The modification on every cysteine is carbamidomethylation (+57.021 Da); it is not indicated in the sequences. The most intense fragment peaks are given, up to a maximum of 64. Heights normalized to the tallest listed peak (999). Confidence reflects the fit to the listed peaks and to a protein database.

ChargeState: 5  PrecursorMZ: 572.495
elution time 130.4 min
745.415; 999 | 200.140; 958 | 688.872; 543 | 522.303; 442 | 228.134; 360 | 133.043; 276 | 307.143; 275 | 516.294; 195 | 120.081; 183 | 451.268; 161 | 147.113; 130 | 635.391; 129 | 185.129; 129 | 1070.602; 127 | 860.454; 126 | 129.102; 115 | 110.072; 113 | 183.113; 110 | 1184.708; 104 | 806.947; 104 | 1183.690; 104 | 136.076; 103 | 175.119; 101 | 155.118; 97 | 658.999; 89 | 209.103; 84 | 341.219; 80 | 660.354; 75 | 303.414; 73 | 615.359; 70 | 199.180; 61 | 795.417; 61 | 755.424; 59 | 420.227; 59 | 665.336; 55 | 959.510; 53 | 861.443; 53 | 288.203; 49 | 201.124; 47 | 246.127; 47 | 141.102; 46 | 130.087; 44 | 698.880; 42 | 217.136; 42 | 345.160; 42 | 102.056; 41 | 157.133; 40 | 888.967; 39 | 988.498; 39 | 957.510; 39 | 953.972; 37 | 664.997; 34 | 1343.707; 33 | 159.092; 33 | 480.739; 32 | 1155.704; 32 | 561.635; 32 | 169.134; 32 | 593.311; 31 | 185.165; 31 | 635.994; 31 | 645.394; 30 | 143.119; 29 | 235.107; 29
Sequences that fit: {"PVHTTILNPHIHLMGDESACIAYIR": "90%"}
Mods: only the fixed ones | Chemical formula: C126H200N36O36S2 | Calculated mass: 2857.4367 Da | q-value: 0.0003 | Species: Homo sapiens
Ions assigned: 102.056 is imm(E) | 110.072 is imm(H) | 133.043 is imm(C(cam)) | 136.076 is imm(Y) | 169.134 is a2 | 175.119 is y1 | 288.203 is y2 | 451.268 is y3 | 522.303 is y4 | 635.391 is y5 | 635.994 is b17^3 | 664.997 is b18^3 | 665.336 is b18^3 M+1 | 795.417 is y6 | 888.967 is b16^2 | 988.498 is b18-NH3^2 | 1343.707 is b12-NH3

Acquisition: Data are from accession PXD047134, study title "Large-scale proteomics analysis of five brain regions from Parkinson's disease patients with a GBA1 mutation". Derived from Homo sapiens. Conditions of this sample: material: brain tissue; clinical group: idiopathic Parkinson's disease. Proteins were proteolysed with trypsin. Recorded with HCD fragmentation (instrument: Q Exactive HF).